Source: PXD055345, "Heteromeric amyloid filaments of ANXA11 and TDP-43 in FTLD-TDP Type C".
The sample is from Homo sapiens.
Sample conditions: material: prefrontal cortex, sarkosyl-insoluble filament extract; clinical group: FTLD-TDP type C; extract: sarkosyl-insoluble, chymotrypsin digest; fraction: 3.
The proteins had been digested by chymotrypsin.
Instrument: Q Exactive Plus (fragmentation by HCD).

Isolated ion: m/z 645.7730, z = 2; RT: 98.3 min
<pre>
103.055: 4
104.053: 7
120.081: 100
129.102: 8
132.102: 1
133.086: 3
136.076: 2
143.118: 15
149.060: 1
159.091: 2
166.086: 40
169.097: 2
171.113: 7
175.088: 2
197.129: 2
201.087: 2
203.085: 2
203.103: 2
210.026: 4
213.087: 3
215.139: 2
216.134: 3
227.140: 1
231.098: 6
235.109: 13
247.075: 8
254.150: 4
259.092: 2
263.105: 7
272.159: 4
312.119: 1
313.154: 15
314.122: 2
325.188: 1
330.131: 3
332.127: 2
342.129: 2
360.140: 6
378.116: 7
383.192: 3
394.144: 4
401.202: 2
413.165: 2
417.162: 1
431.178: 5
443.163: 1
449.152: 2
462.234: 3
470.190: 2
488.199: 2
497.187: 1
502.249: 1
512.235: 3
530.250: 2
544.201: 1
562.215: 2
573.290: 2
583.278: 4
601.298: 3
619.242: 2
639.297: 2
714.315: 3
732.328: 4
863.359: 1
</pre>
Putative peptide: GITEEAMMDFF
Posterior probability: 99%
Mods: none | Chemical formula: C57H83N11O19S2 | Bonds covered: 8 of 10 | Protein: Splicing factor U2AF 65 kDa subunit (U2AF2, P26368) | Precursor neutral mass: 1289.531 Da | Order taken from the database: G1-I2, A6-M7
Interpreted peaks:
<pre>
103.055: 4 [?]
104.053: 7 [imm. M]
120.081: 100 [imm. F]
129.102: 8 [?]
132.102: 1 [?]
133.086: 3 [?]
136.076: 2 [?]
143.118: 15 [a2]
149.060: 1 [?]
159.091: 2 [?]
166.086: 40 [y1]
169.097: 2 [?]
171.113: 7 [b2]
175.088: 2 [int AM-28]
197.129: 2 [int IT-18]
201.087: 2 [int EA]
203.085: 2 [int AM]
203.103: 2 [int TE-28]
210.026: 4 [?]
213.087: 3 [int TE-18]
215.139: 2 [int IT]
216.134: 3 [?]
227.140: 1 [?]
231.098: 6 [int TE]
235.109: 13 [int DF-28]
247.075: 8 [int MD]
254.150: 4 [b3-18]
259.092: 2 [int EE]
263.105: 7 [int DF]
272.159: 4 [b3]
312.119: 1 [int EEA-18]
313.154: 15 [y2]
314.122: 2 [?]
325.188: 1 [?]
330.131: 3 [int EEA]
332.127: 2 [int EAM]
342.129: 2 [int TEE-18]
360.140: 6 [int TEE]
378.116: 7 [int MMD]
383.192: 3 [b4-18]
394.144: 4 [int MDF]
401.202: 2 [b4]
413.165: 2 [?]
417.162: 1 [?]
431.178: 5 [int TEEA]
443.163: 1 [?]
449.152: 2 [int AMMD]
462.234: 3 [?]
470.190: 2 [?]
488.199: 2 [?]
497.187: 1 [?]
502.249: 1 [a5]
512.235: 3 [b5-18]
530.250: 2 [b5]
544.201: 1 [?]
562.215: 2 [?]
573.290: 2 [?]
583.278: 4 [b6-18]
601.298: 3 [?]
619.242: 2 [?]
639.297: 2 [?]
714.315: 3 [b7-18]
732.328: 4 [b7]
863.359: 1 [b8]
</pre>